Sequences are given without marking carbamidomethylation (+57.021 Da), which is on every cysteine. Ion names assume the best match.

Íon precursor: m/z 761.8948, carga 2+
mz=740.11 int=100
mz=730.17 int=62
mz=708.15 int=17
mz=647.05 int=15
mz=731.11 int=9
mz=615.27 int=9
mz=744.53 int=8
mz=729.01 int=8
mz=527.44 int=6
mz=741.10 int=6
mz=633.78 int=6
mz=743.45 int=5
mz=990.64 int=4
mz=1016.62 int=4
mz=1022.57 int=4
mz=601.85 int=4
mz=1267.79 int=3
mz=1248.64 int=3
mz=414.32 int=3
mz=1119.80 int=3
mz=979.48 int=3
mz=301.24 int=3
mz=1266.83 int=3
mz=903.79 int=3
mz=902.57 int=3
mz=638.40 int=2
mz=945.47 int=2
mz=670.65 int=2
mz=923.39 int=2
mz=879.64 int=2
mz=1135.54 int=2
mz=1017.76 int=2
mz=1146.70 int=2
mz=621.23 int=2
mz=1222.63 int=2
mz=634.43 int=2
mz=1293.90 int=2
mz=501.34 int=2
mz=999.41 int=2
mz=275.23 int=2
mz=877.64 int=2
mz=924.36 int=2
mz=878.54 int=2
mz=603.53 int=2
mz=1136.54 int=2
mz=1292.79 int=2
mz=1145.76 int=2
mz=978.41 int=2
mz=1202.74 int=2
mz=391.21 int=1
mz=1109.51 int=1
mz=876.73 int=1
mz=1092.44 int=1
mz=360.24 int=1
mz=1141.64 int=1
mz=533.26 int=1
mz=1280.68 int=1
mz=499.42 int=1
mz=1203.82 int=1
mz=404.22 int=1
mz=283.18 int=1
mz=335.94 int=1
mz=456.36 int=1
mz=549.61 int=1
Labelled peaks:
990.64,y8
1119.80,y9 +E
1266.83,y10 +M(+15.99)
647.05,b5
923.39,b7 +EF
1022.57,b8 +V
1135.54,b9 +L
1248.64,b10 +I
1136.54,b9 iso1
ID: (+26.02)-TEM(+15.99)ENEFVLIKK (0.60); alternatively anything else (0.40)
Precursor neutral mass: 1521.775 Da

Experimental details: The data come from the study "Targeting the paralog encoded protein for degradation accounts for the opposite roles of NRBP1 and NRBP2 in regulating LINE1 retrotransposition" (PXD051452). The sample was obtained from Homo sapiens. CHAPS lysis, anti-NRBP1/2 or IgG immunoprecipitation on Protein G Dynabeads, 4–12% Bis-Tris gel, in-gel trypsin digestion; nanoLC C18 on LTQ Orbitrap XL (TOP5) or Orbitrap Elite (TOP25), data-dependent acquisition. The sample: strain: MCF-7; material: cells; extract: immunoprecipitate, in-gel trypsin digest. Proteolysis: trypsin. Fragments were measured at unit resolution, so match them within 0.5 m/z.